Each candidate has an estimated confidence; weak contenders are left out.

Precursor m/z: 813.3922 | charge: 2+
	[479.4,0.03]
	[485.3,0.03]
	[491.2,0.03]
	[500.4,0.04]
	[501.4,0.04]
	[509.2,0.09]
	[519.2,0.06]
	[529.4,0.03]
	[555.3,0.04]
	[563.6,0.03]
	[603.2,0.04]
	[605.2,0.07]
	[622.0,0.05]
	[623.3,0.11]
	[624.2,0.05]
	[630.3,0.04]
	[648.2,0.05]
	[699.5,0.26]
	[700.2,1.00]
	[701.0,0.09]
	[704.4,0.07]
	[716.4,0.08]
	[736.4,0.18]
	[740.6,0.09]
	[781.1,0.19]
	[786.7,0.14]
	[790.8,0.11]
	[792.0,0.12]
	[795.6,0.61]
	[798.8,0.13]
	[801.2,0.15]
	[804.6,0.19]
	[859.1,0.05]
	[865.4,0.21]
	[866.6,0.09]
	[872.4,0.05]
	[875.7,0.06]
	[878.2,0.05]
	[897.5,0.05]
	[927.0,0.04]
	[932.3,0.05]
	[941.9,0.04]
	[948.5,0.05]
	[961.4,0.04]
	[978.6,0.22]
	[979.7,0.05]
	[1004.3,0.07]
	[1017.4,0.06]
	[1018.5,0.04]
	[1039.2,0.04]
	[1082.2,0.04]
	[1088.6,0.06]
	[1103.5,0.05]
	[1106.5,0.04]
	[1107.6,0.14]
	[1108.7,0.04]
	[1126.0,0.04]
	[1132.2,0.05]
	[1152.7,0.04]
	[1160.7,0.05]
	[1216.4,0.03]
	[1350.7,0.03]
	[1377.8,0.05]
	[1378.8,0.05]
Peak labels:
* 509.2 = y5
* 623.3 = y6
* 736.4 = y7
* 865.4 = y8
* 978.6 = y9
* 1107.6 = y10
* 1350.7 = y12
* 704.4 = y13(2+)
* 519.2 = b5
* 648.2 = b6
* 605.2 = y6-H2O
* 630.3 = b6-H2O
* 872.4 = b8-H2O
* 804.6 = prec-H2O(2+)
* 624.2 = y6 iso1
* 866.6 = y8 iso1
* 979.7 = y9 iso1
* 1108.7 = y10 iso1
Best candidate: MSGGWELELNGTEAK[Label:2H(4)]
Chance of being right: 0.99
PTMs: a SILAC label on K15
Calculated mass: 1624.7705 Da
Precursor mass error: -0.4 ppm
Intensity explained: 28%
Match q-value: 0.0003
Neutral mass: 1624.770 Da
Order taken from the database: M1-S2, G4-W5, G11-K15

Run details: The sample material stems from Homo sapiens. Sample details: strain: Flp-In T-REx 293; material: cells; time: 3 h induction. The sample was digested using trypsin. The spectra were recorded on LTQ Orbitrap Elite. MS2 resolution: low (0.5 m/z tolerance).